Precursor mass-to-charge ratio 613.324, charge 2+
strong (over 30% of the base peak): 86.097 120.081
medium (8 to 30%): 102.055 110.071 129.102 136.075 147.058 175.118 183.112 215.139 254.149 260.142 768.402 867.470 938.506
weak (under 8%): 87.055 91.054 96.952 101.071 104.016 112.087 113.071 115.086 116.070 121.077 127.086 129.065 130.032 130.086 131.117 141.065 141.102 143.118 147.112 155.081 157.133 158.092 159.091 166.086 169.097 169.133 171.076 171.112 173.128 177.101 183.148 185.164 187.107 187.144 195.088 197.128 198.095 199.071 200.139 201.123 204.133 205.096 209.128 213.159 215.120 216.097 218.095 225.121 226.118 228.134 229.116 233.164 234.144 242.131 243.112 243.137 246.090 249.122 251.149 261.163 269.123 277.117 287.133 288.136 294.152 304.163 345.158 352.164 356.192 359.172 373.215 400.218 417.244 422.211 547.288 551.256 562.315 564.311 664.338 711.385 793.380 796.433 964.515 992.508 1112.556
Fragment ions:
y1 +R 175.118
y2 +E 304.163
y3 +L 417.244
y4 +F 564.311
y5 +F 711.385
y5 2+ 356.192
y6 +G 768.402
y7 +V 867.470
y8 +A 938.506
y9 +C[Propionamide] 1112.556
b2 +LC[Propionamide] 288.136
b3 +A 359.172
y1-NH3 158.092
y2-NH3 287.133
y3-NH3 400.218
y4-NH3 547.288
a2 260.142
internal-AV-CO 143.118
internal-AV 171.112
internal-GF-CO 177.101
internal-GF 205.096
internal-C[Propionamide]A-CO 218.095
internal-AVG 228.134
internal-C[Propionamide]A 246.090
internal-C[Propionamide]AV 345.158
internal-GFF 352.164
imm L/I 86.097
imm E 102.055
imm R-NH3 112.087
imm F 120.081
Top candidate: LC[Propionamide]AVGFFLER [90%]
PTMs: propionamide on C2 | Elemental formula: C57H88N14O14S | Calculated mass: 1224.6325 Da | Explained intensity: 51% | Bonds covered: 9 of 9 | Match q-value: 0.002 | Stretches of unproven order: none

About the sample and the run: The peptides result from digestion with trypsin. The experiment used HCD for fragmentation.